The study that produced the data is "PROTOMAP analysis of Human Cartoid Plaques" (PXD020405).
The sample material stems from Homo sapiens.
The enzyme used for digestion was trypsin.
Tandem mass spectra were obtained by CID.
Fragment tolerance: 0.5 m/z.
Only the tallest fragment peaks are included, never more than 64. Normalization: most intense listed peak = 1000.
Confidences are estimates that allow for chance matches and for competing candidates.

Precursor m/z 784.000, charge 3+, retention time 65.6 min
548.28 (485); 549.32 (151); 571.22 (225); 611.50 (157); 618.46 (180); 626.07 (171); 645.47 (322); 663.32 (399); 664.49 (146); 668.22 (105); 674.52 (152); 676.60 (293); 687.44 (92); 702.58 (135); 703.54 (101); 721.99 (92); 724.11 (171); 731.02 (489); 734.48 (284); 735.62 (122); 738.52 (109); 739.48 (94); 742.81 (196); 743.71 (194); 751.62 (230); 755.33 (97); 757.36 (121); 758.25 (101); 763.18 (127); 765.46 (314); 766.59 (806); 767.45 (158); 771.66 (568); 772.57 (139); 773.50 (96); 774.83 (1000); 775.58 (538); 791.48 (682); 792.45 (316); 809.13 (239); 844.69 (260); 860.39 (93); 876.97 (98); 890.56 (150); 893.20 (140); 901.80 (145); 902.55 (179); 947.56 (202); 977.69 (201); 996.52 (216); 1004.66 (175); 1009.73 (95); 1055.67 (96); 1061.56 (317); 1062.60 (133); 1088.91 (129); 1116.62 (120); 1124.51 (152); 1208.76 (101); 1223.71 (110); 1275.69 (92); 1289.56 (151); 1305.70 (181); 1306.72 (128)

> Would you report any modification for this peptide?
Yes, modified as follows: carbamidomethylation on C7 and propionamide on C11.

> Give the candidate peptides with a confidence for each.
1) GREPASC[+57.0215]EDLC[+71.0371]GGGVGADGGGSDR, probability 0.85

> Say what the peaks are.
548.28 -> y6+, 549.32 -> y6+ isotope, 618.46 -> y14++, 645.47 -> b11++, 663.32 -> y7+, 664.49 -> y7+ isotope, 702.58 -> b13++, 731.02 -> b14++, 734.48 -> y8+, 735.62 -> y8+ isotope, 765.46 -> y23+++, 771.66 -> b15-H2O++, 791.48 -> y9+, 792.45 -> y9+ isotope, 809.13 -> b16++, 844.69 -> b17++, 876.97 -> y18++, 890.56 -> y10+, 947.56 -> y11+, 1004.66 -> y21++ or y12+, 1061.56 -> y13+, 1062.60 -> y13+ isotope, 1289.56 -> b11+

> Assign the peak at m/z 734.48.
The ion observed at m/z 734.48 is y8+. It represents the last 8 residues (ADGGGSDR), charge 1+.

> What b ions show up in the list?
b11, b13, b14, b16 and b17.

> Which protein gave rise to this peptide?
Myosin light chain kinase, smooth muscle (MYLK, Q15746), residues 822 to 845.